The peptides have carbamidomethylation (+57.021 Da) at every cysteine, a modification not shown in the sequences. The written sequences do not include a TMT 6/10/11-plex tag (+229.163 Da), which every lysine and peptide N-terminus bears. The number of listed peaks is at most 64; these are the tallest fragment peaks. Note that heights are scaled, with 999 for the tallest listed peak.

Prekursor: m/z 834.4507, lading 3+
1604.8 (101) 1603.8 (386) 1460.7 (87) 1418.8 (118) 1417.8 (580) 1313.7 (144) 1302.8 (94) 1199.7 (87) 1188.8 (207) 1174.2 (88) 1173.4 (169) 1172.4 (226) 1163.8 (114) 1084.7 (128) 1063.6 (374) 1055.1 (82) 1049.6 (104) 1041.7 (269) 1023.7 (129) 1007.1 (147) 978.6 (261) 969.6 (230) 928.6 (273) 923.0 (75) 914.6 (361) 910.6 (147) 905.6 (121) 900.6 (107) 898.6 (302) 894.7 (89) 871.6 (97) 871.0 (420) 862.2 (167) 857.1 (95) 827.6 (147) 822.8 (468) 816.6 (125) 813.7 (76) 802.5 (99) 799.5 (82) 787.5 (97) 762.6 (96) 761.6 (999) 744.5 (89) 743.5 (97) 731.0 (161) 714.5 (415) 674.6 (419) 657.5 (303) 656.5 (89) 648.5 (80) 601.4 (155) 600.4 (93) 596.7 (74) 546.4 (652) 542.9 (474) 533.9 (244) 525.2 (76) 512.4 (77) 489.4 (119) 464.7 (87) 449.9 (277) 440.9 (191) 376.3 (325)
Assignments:
- 376.3: y1
- 489.4: y2
- 546.4: y3
- 674.6: y4
- 761.6: y5
- 898.6: y6
- 449.9: y6(2+)
- 1084.7: y8
- 542.9: y8(2+)
- 1199.7: y9
- 600.4: y9(2+)
- 1313.7: y10
- 657.5: y10(2+)
- 1460.7: y11
- 731.0: y11(2+)
- 787.5: y12(2+)
- 894.7: y14(2+)
- 596.7: y14(3+)
- 601.4: b3
- 714.5: b4
- 827.6: b5
- 928.6: b6
- 1041.7: b7
- 1188.8: b8
- 1302.8: b9
- 1417.8: b10
- 1603.8: b12
- 802.5: b12(2+)
- 871.0: b13(2+)
- 914.6: b14(2+)
- 978.6: b15(2+)
- 1007.1: b16(2+)
- 1063.6: b17(2+)
- 656.5: y4-18
- 743.5: y5-18
- 648.5: y10-18(2+)
- 910.6: b6-18
- 1023.7: b7-18
- 512.4: b7-18(2+)
- 862.2: b13-18(2+)
- 905.6: b14-18(2+)
- 969.6: b15-18(2+)
- 900.6: a6
- 762.6: y5 M+1
- 1418.8: b10 M+1
- 1604.8: b12 M+1
Candidate peptides:
  EQNLITLFNDGEHSQGLK (99%)
Modifications: only the fixed ones
Chemical formula: C104[13C]8H179N27[15N]2O35
Monoisotopic mass: 2500.3327 Da
Mass error: -1.0 ppm
Share of listed intensity explained: 81%
Backbone bonds with an ion: 14 of 17
Neutral mass: 2500.330 Da
Order not fixed by the main ion series: E1-N3, G11-E12

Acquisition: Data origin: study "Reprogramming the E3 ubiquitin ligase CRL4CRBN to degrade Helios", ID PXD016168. Derived from Homo sapiens. The sample: run type: fraction series; strain: Jurkat; material: cells; health: T-cell acute lymphoblastic leukemia cell line; time: 4 hours; tmt channels: vehicle (DMSO) x3, ALV1 1 µM, ALV2 1 µM; fraction: 24. enzyme=trypsin. Spectra were acquired by CID fragmentation; the instrument was Orbitrap Fusion Lumos. Fragment m/z values are accurate only to about 0.5.